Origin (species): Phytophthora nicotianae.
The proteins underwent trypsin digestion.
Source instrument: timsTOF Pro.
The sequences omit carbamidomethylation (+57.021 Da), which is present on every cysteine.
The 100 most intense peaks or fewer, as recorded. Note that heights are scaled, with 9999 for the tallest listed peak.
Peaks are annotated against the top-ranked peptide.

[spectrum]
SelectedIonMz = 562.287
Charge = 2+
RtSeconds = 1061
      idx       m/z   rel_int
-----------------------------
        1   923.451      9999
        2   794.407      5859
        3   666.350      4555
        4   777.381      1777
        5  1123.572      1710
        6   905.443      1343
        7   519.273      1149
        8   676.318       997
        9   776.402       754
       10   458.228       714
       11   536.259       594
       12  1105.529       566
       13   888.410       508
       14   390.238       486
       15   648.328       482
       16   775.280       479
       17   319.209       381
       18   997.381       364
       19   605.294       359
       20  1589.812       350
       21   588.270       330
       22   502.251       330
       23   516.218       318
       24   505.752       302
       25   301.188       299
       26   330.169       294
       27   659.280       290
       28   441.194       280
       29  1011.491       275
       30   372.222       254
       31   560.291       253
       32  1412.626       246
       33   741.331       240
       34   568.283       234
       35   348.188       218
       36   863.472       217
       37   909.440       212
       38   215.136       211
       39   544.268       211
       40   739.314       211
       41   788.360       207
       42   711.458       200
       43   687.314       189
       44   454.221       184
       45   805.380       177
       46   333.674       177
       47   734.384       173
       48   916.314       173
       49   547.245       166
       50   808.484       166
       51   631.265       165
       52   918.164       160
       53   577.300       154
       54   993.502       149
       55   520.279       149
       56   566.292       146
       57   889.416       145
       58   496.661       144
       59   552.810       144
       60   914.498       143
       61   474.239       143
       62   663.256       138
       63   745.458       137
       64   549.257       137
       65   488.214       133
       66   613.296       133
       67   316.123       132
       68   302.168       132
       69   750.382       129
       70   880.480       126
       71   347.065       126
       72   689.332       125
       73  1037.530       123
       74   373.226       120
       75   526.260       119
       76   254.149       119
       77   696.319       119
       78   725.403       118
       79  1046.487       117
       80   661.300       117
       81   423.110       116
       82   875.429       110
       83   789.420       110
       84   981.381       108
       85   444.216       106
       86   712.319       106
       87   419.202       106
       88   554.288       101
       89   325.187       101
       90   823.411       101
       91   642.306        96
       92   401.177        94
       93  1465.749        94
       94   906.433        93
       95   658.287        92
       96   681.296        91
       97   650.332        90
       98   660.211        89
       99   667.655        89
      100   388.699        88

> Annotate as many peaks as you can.
390.238 y4, 519.273 y5, 666.350 y6, 333.674 y6++, 794.407 y7, 923.451 y8, 330.169 b3, 458.228 b4, 605.294 b5, 805.380 b7, 301.188 y3-H2O, 372.222 y4-H2O, 502.251 y5-NH3, 648.328 y6-H2O, 776.402 y7-H2O, 777.381 y7-NH3, 388.699 y7-H2O++, 905.443 y8-H2O, 906.433 y8-NH3, 441.194 b4-NH3, 588.270 b5-NH3, 788.360 b7-NH3, 302.168 a3, 577.300 a5, 1123.572 prec, 373.226 y4-H2O M+1, 520.279 y5 M+1

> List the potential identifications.
SLEQFEAATK
Posterior probability: 99%